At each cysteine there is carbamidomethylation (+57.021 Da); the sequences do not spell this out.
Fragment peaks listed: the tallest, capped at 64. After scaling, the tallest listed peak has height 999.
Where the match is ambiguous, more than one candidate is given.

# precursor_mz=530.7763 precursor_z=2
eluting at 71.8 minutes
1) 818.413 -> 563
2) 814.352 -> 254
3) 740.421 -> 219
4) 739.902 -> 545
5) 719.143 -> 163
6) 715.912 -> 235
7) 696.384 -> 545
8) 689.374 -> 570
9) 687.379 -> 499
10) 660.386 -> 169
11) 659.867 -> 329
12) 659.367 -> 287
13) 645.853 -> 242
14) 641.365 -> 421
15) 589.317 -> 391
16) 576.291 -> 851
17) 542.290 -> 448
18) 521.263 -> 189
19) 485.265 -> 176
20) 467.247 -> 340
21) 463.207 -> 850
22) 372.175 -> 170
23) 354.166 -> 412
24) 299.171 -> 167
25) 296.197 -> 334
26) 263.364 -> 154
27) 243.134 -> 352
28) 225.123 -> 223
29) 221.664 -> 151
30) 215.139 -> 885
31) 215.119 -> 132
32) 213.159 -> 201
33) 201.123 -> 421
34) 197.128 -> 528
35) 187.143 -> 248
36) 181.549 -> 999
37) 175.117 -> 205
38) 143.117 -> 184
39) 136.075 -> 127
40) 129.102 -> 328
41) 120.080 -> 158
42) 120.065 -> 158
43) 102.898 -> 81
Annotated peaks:
ion	m/z
y1 +R	175.12
y3 +CQ	463.21
y4 +L	576.29
y5 +L	689.37
y6 +E	818.41
b2 +EI	243.13
b3 +E	372.18
b4 +L	485.27
b2-H2O	225.12
b3-H2O	354.17
b4-H2O	467.25
a2	215.14
Proposed peptide: EIELLCQR
Chance of being right: 99%
Modifications: only the fixed ones
Chemical formula: C44H77N13O15S
Intensity explained: 38%
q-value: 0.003
Precursor neutral mass: 1059.538 Da

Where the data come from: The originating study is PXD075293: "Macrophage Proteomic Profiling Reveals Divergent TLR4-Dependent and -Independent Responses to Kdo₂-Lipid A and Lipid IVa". The sample originates from Mus musculus. The sample: strain: immortalized bone-marrow-derived macrophages (iBMDM); material: cells; genotype: AOAH knockout; treatment: Pam3CSK4 priming then transfected Kdo2-lipid A (double stimulation); time: 6 h priming then 24 h transfection. Digest: trypsin. Mass spectrometer: LTQ Orbitrap Elite. Fragmentation method: HCD.